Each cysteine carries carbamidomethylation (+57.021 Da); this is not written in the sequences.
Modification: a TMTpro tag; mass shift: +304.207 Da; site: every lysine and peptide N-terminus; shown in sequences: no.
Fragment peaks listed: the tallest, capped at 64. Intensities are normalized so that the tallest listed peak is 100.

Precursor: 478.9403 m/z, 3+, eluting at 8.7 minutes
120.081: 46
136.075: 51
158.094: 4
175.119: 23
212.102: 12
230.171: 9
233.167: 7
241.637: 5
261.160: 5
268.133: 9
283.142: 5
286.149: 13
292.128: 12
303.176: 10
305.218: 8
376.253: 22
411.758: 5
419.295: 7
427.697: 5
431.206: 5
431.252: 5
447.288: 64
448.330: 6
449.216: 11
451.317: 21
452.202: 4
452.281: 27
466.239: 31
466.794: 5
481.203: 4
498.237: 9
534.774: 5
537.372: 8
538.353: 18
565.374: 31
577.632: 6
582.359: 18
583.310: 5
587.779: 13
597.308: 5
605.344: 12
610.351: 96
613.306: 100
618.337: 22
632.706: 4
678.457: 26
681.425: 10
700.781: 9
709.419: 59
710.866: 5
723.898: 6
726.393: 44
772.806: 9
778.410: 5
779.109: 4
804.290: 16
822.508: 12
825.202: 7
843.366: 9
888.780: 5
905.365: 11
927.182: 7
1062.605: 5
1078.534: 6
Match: AAYVLFYQR, probability 0.99
Elemental formula: C63[13C]7H104N14[15N]2O16
Precursor mass error: -0.1 ppm
Bond coverage: 8 of 8
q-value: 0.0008
Residues whose order the peaks leave open: none
Explained peaks: 613.306 [y4]; 610.351 [b3]; 447.288 [b2]; 709.419 [b4]; 136.075 [imm. Y]; 120.081 [imm. F]; 726.393 [y5]; 466.239 [y3]; 175.119 [y1]; 376.253 [b1]; 582.359 [a3]; 286.149 [y2-NH3]; 292.128 [int(YQ)]; 822.508 [b5]; 449.216 [y3-NH3]; 681.425 [a4]; 303.176 [y2]; 419.295 [a2]; 261.160 [int(LF)]; 158.094 [y1-NH3]

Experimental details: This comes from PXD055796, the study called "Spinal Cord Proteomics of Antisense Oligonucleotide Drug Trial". The sample is from Homo sapiens. Protease: trypsin. The peptide ions were fragmented by HCD; the mass spectrometer was Orbitrap Astral.